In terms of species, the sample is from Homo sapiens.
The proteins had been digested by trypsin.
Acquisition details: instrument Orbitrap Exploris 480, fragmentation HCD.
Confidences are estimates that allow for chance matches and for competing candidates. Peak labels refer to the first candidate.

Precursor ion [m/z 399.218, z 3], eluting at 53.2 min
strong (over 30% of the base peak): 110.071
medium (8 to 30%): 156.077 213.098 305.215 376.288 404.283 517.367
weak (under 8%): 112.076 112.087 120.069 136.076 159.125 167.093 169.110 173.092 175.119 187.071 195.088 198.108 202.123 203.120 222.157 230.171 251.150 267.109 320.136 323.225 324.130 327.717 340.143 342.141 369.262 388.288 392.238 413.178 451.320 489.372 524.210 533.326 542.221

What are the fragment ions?
y1 156.077, y2 213.098, y3 342.141, y4 413.178, y5 542.221, y6 2+ 340.143, b1 404.283, b2 517.367, b3 2+ 327.717, b4 2+ 392.238, y2-H2O 195.088, y3-H2O 324.130, y5-H2O 524.210, a1 376.288, a2 489.372, int(EG) 187.071, int(LH) 251.150, int(HE) 267.109, immonium H 110.071, whole tag 305.215

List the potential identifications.
(+304.21)-VLHEAEGH
Est. probability: 99%
Alternative assignments: n/a